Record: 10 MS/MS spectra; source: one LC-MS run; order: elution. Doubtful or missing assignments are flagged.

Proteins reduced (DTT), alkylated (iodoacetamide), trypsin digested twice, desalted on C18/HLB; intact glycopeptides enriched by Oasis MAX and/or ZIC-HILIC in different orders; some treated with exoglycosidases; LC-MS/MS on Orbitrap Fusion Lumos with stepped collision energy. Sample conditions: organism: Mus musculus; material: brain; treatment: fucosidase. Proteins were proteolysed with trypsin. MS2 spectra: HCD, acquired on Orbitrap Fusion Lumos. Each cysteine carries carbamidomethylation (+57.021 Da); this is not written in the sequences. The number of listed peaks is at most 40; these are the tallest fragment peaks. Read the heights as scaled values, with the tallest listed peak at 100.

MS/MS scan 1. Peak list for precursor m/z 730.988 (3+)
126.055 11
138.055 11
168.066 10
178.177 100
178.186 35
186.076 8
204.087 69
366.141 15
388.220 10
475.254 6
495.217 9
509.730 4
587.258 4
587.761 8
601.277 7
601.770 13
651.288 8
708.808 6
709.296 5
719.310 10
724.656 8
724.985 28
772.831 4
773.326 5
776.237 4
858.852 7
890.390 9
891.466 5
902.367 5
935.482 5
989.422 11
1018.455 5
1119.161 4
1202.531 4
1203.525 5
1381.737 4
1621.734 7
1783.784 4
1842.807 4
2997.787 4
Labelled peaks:
- y4, 388.220
- y5, 475.254
- b10++, 495.217
- y10++, 509.730
- b12++, 587.258
- y12++, 601.770
- b13++, 651.288
- b14++, 708.808
- precursor-H2O+++, 724.985
- b15++, 772.831
- b17++, 858.852
- y9, 890.390
- b18++, 902.367
- b10, 989.422
- y10, 1018.455
- y12, 1202.531
- y12 M+1, 1203.525
Suggested sequence: GGQAHHGTQN[Deamidated]PSQDQGN[Deamidated]SPSGK
Posterior probability: 0.40
Alternative assignments: GGQAHHGTQ[Deamidated]NPSQDQGN[Deamidated]SPSGK, 0.15; GGQ[Deamidated]AHHGTQNPSQDQGN[Deamidated]SPSGK, 0.15; GGQAHHGTQN[Deamidated]PSQDQ[Deamidated]GNSPSGK, 0.10

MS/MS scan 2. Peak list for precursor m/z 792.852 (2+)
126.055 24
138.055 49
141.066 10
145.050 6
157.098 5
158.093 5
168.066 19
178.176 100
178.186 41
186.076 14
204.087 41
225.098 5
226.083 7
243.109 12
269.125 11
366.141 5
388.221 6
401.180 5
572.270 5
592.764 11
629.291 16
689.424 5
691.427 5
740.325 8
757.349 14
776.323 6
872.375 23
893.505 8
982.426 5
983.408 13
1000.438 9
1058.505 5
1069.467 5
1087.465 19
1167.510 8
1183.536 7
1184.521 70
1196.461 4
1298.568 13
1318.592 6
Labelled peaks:
- b2-H2O, 141.066
- b3-H2O, 269.125
- y4, 388.221
- b4, 401.180
- y6, 572.270
- y12++, 592.764
- y7, 629.291
- y8-NH3, 740.325
- y8, 757.349
- y9, 872.375
- y10-H2O, 982.426
- y10-NH3, 983.408
- y10, 1000.438
- y11-H2O, 1069.467
- y11, 1087.465
- y12, 1184.521
- y13, 1298.568
Suggested sequence: GTQNPSQDQGN[Ammonia-loss]SPSGK
Posterior probability: 0.70

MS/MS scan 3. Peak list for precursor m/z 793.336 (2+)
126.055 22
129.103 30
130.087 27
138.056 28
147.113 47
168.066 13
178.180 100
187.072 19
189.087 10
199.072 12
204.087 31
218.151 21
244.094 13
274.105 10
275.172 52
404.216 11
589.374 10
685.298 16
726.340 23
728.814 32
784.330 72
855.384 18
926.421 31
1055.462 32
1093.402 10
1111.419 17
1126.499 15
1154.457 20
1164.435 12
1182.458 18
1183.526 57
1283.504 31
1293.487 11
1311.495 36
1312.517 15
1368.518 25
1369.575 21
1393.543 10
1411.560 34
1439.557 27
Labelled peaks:
- y1-H2O, 129.103
- y1-NH3, 130.087
- y1, 147.113
- int. GE, 187.072
- a2, 189.087
- b2-H2O, 199.072
- y2, 218.151
- int. GEG, 244.094
- b3, 274.105
- y3, 275.172
- y4, 404.216
- y15++, 685.298
- y16++, 728.814
- precursor-H2O++, 784.330
- y9, 855.384
- y10, 926.421
- y11, 1055.462
- b12-H2O, 1093.402
- b12, 1111.419
- y12, 1126.499
- a13, 1154.457
- b13-H2O, 1164.435
- b13, 1182.458
- y13, 1183.526
- a14, 1283.504
- b14-H2O, 1293.487
- b14, 1311.495
- b15, 1368.518
- a16, 1411.560
- b16, 1439.557
Suggested sequence: ESGEGAEAEGATAEGAK and a sodium ion in place of a proton (+21.982 Da), position not fixed by the fragments
Posterior probability: 0.90
From protein: Myristoylated alanine-rich C-kinase substrate (Marcks, P26645)

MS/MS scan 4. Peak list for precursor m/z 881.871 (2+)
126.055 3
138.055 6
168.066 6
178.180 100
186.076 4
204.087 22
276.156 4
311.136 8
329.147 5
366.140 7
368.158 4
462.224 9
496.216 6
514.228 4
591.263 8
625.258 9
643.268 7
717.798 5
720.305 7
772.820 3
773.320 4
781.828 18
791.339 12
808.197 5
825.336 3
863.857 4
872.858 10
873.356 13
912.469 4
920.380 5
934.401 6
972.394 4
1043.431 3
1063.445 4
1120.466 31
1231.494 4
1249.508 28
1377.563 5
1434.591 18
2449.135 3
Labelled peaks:
- y2, 276.156
- b3-H2O, 311.136
- b3, 329.147
- b4-H2O, 368.158
- y4, 462.224
- b5-H2O, 496.216
- b5, 514.228
- y5, 591.263
- y11++, 625.258
- b6, 643.268
- y13++, 717.798
- y6, 720.305
- y14-H2O++, 772.820
- y14-H2O++ M+1, 773.320
- y14++, 781.828
- y7, 791.339
- b8-H2O, 825.336
- precursor-H2O++, 872.858
- precursor-NH3++, 873.356
- y8, 920.380
- b9, 972.394
- b10, 1043.431
- y9, 1063.445
- y10, 1120.466
- y11-H2O, 1231.494
- y11, 1249.508
- y12, 1377.563
- y13, 1434.591
Suggested sequence: EAQGQEGE[Methyl]EAEEGEEK
Posterior probability: 0.70
Alternative assignments: EAQGQEGEE[Methyl]AEEGEEK, 0.20
From protein: Neurofilament heavy polypeptide (Nefh, P19246)

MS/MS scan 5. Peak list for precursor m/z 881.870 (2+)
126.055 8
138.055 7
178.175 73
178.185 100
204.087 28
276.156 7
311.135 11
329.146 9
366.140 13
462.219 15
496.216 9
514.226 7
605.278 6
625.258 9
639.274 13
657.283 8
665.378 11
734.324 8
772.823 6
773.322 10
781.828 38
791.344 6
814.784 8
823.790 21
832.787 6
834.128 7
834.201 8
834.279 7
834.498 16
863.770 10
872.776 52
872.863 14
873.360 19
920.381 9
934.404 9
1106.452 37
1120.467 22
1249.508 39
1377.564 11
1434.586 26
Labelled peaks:
- y2, 276.156
- b3-H2O, 311.135
- b3, 329.146
- y4, 462.219
- b5-H2O, 496.216
- b5, 514.226
- y11++, 625.258
- b6-H2O, 639.274
- b6, 657.283
- y14-H2O++, 772.823
- y14-H2O++ M+1, 773.322
- y14++, 781.828
- y7, 791.344
- precursor-H2O++, 872.863
- precursor-NH3++, 873.360
- y8, 920.381
- y10, 1106.452
- y11, 1249.508
- y12, 1377.564
- y13, 1434.586
Suggested sequence: EAQGQE[Methyl]GEEAEEGEEK
Posterior probability: 0.80
Alternative assignments: EAQGQEGEEAEE[Methyl]GEEK, 0.10
From protein: Neurofilament heavy polypeptide (Nefh, P19246)

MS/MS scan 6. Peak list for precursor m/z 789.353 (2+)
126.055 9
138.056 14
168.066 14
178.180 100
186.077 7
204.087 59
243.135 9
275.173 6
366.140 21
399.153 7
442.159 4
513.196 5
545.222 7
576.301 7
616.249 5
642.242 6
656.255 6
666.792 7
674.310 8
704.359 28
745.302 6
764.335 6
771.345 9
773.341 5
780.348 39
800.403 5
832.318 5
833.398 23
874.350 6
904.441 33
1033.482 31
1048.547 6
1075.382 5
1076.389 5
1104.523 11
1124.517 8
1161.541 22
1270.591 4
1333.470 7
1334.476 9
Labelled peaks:
- y3, 275.173
- b4-H2O, 399.153
- b6, 545.222
- y6, 576.301
- b7-H2O, 656.255
- y15++, 674.310
- y8, 704.359
- b8, 745.302
- precursor-H2O++, 780.348
- y9, 833.398
- b9, 874.350
- y10, 904.441
- y11, 1033.482
- y12, 1104.523
- y13, 1161.541
Suggested sequence: E[Methyl]SGEGAEAEGATAEGAK
Posterior probability: 0.70
Alternative assignments: ESGE[Methyl]GAEAEGATAEGAK, 0.20
From protein: Myristoylated alanine-rich C-kinase substrate (Marcks, P26645)

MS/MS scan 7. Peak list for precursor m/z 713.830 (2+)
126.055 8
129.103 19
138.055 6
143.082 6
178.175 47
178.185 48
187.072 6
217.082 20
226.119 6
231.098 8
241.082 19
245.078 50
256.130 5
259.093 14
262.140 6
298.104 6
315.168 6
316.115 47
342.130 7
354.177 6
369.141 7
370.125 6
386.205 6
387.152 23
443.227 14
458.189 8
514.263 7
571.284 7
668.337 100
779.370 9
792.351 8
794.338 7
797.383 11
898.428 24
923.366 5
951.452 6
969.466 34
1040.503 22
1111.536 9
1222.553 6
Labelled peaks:
- y1-H2O, 129.103
- int. AA, 143.082
- a2, 217.082
- y2-H2O, 226.119
- int. TE, 231.098
- b2, 245.078
- b3-H2O, 298.104
- y3, 315.168
- b3, 316.115
- int. PGAGA, 354.177
- b4-H2O, 369.141
- y4, 386.205
- b4, 387.152
- y5, 443.227
- b5, 458.189
- y6, 514.263
- y7, 571.284
- y8, 668.337
- y9-H2O, 779.370
- y9, 797.383
- y10, 898.428
- y11-H2O, 951.452
- y11, 969.466
- y12, 1040.503
- y13, 1111.536
Suggested sequence: DEAAAATEPGAGAAD[Dehydrated]K
Posterior probability: 0.85
Modifications: dehydration on D15
Formula: C58H91N17O25
From protein: Myristoylated alanine-rich C-kinase substrate (Marcks, P26645)

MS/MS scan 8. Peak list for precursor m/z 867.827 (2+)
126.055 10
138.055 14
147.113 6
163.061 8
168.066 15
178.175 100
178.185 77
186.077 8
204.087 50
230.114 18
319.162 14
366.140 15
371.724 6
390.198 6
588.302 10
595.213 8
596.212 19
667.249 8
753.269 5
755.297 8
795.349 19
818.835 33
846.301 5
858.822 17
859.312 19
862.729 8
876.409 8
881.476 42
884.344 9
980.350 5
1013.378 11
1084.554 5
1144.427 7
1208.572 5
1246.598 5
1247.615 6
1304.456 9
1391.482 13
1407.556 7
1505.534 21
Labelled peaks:
- y1, 147.113
- b2, 230.114
- y3, 319.162
- y4, 390.198
- y6, 588.302
- y13++, 753.269
- y7, 755.297
- precursor-H3PO4++, 818.835
- precursor-H2O++, 858.822
- precursor-NH3++, 859.312
- y8, 884.344
- b8, 980.350
- y9, 1013.378
- y10, 1144.427
- y11, 1304.456
- y12, 1391.482
- y13-H3PO4, 1407.556
- y13, 1505.534
Suggested sequence: TQNSCMEES[Phospho]PTAGDK
Posterior probability: 0.98
Modifications: phosphorylation on S9
Formula: C63H104N19O32PS2
From protein: Isoform 2 of Sodium/potassium/calcium exchanger 2 (Slc24a2, Q8BUN9-2)

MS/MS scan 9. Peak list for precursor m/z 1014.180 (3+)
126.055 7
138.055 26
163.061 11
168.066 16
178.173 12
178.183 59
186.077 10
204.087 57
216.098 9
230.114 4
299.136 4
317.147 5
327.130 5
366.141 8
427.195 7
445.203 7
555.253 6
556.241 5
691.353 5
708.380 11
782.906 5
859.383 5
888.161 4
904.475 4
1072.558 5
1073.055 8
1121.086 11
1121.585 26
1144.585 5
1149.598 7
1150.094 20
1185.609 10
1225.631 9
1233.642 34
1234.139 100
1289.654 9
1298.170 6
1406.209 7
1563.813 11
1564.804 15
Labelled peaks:
- int. SQ, 216.098
- b2, 230.114
- b3-H2O, 299.136
- b3, 317.147
- b4-H2O, 427.195
- b4, 445.203
- b5-H2O, 555.253
- b5-NH3, 556.241
- y7-NH3, 691.353
- y7, 708.380
- y16++, 782.906
- y21++, 1073.055
- y22++, 1121.585
- y12, 1144.585
- y23++, 1150.094
- y24++, 1185.609
- y25-NH3++, 1225.631
- y25++, 1234.139
- y26-NH3++, 1289.654
- y26++, 1298.170
- y16, 1564.804
Suggested sequence: QTSQQPAGPPAQQRPPPQ[Deamidated]GGPPQPGPGPQR picked at isotope +1
Posterior probability: 0.90
Modifications: deamidation on Q18
Formula: C130H203N43O42

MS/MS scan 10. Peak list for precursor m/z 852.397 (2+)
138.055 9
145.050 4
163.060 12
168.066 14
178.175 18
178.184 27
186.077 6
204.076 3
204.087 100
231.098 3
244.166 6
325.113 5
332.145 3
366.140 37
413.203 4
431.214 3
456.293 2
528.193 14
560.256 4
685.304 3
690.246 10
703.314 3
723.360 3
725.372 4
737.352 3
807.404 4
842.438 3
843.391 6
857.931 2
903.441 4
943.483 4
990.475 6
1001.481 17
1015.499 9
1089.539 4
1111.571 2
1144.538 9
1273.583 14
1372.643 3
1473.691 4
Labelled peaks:
- b2, 231.098
- b3, 332.145
- b4-H2O, 413.203
- b4, 431.214
- b5, 560.256
- b6-H2O, 685.304
- b6, 703.314
- y13++, 737.352
- precursor-H2O++, 843.391
- y9, 1001.481
- y10, 1144.538
- y11, 1273.583
- y12, 1372.643
- y13, 1473.691
Suggested sequence: TETVEE[Methyl]PLEEDEAAK
Posterior probability: 0.40